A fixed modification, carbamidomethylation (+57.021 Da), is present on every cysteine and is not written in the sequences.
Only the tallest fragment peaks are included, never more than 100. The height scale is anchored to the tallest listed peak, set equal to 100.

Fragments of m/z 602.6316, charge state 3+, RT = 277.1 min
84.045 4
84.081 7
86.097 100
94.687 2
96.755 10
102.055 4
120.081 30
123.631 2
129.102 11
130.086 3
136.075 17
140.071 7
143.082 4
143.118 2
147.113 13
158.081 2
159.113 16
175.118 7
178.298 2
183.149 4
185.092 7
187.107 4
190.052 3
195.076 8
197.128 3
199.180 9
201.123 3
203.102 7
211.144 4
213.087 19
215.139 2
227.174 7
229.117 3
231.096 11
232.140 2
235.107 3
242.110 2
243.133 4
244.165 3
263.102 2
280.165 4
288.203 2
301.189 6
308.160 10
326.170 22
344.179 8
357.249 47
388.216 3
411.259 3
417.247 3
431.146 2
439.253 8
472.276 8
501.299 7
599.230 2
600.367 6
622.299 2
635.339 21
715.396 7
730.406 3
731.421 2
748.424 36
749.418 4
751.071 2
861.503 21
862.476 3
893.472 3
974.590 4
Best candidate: SVGDEEVVEFDVLSGPK
Estimated probability: 99%
Explained intensity: 38%; Backbone bonds with an ion: 9 of 16; Observed mass: 1804.873 Da
Peaks accounted for:
84.045: imm(E-H2O)
84.081: imm(K-NH3)
86.097: imm(L/I)
102.055: imm(E)
120.081: imm(F)
129.102: y1-H2O
130.086: y1-NH3
147.113: y1
159.113: a2
187.107: b2
242.110: int. SGP
244.165: y2
301.189: y3
388.216: y4
501.299: y5
599.230: b6-H2O
600.367: y6
715.396: y7
862.476: y8
Apparently also in the isolation window: ETLLLYDPLK, 2+, precursor 602.84. Ions: b2 231.096, b3 344.179, y3 357.249, y4 472.276, y5 635.339, y6 748.424, y7 861.503, y8 974.590

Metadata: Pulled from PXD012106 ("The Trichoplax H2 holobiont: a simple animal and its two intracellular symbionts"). The sample was obtained from Trichoplax sp. H2. Sample conditions: material: whole animals. Peptides were generated by digestion with trypsin. Precursors were fragmented using HCD; instrument: Q Exactive.